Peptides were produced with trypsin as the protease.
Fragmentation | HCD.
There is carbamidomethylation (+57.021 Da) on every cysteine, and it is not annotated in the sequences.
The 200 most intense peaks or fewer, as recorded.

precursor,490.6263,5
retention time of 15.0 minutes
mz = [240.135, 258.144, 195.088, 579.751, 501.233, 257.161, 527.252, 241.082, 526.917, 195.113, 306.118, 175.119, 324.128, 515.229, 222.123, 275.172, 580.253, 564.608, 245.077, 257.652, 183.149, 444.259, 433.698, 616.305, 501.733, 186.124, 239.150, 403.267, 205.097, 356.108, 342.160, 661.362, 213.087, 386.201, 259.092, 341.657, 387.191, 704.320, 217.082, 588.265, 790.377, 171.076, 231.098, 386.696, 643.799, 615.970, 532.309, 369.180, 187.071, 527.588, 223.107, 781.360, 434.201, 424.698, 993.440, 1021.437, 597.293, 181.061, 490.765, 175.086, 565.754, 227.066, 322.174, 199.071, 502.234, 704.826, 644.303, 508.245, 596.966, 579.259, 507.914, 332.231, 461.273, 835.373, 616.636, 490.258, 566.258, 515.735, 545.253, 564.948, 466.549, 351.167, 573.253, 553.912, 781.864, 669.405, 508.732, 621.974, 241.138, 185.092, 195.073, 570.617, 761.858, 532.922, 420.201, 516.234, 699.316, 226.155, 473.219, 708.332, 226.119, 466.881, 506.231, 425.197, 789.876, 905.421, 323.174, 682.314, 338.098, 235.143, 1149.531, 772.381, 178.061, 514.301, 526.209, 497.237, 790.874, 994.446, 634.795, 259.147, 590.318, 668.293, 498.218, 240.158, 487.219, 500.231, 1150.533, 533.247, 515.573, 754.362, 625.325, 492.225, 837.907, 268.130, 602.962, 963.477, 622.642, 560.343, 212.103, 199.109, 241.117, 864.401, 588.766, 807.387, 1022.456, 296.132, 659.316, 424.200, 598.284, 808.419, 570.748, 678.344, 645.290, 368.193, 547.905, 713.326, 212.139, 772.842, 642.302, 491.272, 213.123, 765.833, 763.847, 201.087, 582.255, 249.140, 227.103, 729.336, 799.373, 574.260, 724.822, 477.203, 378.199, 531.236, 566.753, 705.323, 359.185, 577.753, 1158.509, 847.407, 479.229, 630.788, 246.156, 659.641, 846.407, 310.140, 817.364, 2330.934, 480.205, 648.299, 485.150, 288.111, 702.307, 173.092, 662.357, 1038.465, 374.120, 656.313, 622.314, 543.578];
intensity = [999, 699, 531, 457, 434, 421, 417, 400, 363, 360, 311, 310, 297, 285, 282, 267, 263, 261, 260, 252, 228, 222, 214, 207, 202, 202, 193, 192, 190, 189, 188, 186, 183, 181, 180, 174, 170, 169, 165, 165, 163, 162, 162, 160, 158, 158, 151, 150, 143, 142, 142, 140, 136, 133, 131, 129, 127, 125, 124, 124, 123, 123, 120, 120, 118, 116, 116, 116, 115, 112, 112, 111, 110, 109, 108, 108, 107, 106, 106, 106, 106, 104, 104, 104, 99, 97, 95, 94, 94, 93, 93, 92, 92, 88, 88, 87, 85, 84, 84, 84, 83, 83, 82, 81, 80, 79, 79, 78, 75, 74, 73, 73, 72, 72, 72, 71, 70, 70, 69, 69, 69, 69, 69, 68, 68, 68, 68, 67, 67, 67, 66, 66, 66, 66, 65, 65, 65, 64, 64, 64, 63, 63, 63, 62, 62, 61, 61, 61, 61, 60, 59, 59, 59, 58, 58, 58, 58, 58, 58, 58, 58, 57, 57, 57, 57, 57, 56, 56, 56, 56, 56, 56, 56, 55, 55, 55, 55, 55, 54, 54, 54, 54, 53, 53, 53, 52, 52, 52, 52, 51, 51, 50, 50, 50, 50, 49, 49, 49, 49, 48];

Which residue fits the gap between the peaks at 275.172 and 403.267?
The peaks are 128.095 apart, matching lysine (K) with residue mass 128.095.

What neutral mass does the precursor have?
Using (m/z − 1.00728) × 5, the mass is 2448.095 Da.

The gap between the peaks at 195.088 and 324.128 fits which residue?
The gap comes to 129.040. The residue that fits is glutamate (E), residue mass 129.043.

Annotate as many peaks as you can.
[(275.172, "y2 +QK"), (403.267, "y3 +K"), (532.309, "y4 +E"), (661.362, "y5 +E"), (905.421, "y7 +DE"), (582.255, "y9(2+) +EE"), (195.088, "b2 +HG"), (324.128, "b3 +E"), (526.209, "b4 +W[Oxidation]"), (682.314, "b5 +R"), (341.657, "b5(2+)"), (433.698, "b7(2+) +PS"), (515.229, "b8(2+) +Y"), (1158.509, "b9 +E"), (579.751, "b9(2+)"), (643.799, "b10(2+) +K"), (708.332, "b11(2+) +E"), (772.842, "b12(2+) +E"), (553.912, "b13(3+) +D"), (257.161, "y2-H2O"), (258.144, "y2-NH3"), (514.301, "y4-H2O"), (257.652, "y4-H2O(2+)"), (322.174, "y5-H2O(2+)"), (772.381, "y6-H2O"), (386.696, "y6-H2O(2+)"), (387.191, "y6-NH3(2+)"), (508.732, "y8-H2O(2+)"), (573.253, "y9-H2O(2+)"), (702.307, "y11-NH3(2+)"), (306.118, "b3-H2O"), (424.698, "b7-H2O(2+)"), (506.231, "b8-H2O(2+)"), (570.748, "b9-H2O(2+)"), (634.795, "b10-H2O(2+)"), (699.316, "b11-H2O(2+)"), (763.847, "b12-H2O(2+)"), (296.132, "a3"), (487.219, "precursor-NH3(5+)"), (356.108, "internal EED-H2O"), (368.193, "internal EKQ-H2O"), (374.120, "internal EED"), (386.201, "internal EKQ"), (259.147, "y2-NH3 M+1"), (425.197, "b7-H2O(2+) M+1"), (434.201, "b7(2+) M+1"), (515.735, "b8(2+) M+1"), (516.234, "b8(2+) M+2"), (580.253, "b9(2+) M+1"), (644.303, "b10(2+) M+1")]

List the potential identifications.
- HGEW[Oxidation]RPSYEKEEDEEEKQK [0.90]